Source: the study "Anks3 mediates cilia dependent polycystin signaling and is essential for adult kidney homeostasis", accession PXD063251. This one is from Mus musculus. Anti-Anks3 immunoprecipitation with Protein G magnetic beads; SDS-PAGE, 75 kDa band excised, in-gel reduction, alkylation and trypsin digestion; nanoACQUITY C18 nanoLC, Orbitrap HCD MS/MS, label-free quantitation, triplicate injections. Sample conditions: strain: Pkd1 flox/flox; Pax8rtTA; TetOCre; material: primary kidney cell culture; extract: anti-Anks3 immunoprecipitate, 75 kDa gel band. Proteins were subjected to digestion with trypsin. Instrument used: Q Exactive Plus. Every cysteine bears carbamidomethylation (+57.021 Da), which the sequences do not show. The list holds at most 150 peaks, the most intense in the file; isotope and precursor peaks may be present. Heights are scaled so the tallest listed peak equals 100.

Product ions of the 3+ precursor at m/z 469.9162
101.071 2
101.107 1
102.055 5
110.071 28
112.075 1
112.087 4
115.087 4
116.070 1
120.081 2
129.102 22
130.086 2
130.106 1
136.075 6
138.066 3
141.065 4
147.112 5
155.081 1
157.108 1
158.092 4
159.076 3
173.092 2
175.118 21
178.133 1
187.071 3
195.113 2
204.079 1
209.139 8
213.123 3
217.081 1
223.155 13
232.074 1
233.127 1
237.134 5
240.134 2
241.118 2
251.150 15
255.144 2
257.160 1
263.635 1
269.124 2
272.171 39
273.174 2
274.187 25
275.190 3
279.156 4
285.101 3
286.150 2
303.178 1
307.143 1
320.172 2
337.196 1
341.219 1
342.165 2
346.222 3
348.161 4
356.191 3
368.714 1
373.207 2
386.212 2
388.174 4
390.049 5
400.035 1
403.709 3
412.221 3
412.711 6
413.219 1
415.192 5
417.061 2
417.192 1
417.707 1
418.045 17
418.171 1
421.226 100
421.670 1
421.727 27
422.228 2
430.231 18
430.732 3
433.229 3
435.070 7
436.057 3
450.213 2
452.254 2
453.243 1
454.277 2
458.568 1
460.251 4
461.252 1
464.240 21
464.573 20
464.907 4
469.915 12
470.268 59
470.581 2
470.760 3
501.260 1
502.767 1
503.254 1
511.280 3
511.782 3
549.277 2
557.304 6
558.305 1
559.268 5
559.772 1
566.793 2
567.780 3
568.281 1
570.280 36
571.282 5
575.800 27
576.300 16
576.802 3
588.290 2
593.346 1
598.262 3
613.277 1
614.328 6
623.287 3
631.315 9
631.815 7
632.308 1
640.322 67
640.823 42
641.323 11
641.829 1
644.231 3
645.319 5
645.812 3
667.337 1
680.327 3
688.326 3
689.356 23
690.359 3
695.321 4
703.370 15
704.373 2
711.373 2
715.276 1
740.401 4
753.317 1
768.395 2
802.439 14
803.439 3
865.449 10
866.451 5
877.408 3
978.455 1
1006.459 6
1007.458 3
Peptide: KEERPGPGPGEVR, 99%
Monoisotopic mass: 1406.7266 Da; Mass error: +0.1 ppm; Intensity explained: 38%; Cleavages seen: 12 of 12; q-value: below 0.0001
Assigned peaks: a_1 (101.107); E immonium (102.055); R-NH3 immonium (112.087); y_1-H2O (157.108); y_1-NH3 (158.092); y_1 (175.118); b_2-H2O (240.134); b_2-NH3 (241.118); y_2-NH3 (257.160); b_4-NH3 2+ (263.635); y_2 (274.187); y_2 iso1 (275.190); y_5 2+ (279.156); y_7 2+ (356.191); internal EER (415.192); b_8-NH3 2+ (417.707); y_9 2+ (433.229); y_4 (460.251); y_4 iso1 (461.252); parent-NH3 3+ (464.240); parent-NH3 3+ iso1 (464.573); parent-NH3 3+ iso2 (464.907); parent 3+ (469.915); y_10-NH3 2+ (502.767); b_10 2+ (503.254); y_10 2+ (511.280); y_10 2+ iso1 (511.782); y_5 (557.304); y_5 iso1 (558.305); b_11-NH3 2+ (559.268); b_11-NH3 2+ iso1 (559.772); y_11-H2O 2+ (566.793); b_11 2+ (567.780); b_11 2+ iso1 (568.281); y_11 2+ (575.800); y_11 2+ iso1 (576.300); y_11 2+ iso2 (576.802); y_6 (614.328); y_12-H2O 2+ (631.315); y_12-H2O 2+ iso1 (631.815); y_12 2+ (640.322); y_12 2+ iso1 (640.823); y_12 2+ iso2 (641.323); y_12 2+ iso3 (641.829); parent 2+ (704.373); y_7 (711.373); y_8 (768.395); y_9 (865.449); y_9 iso1 (866.451)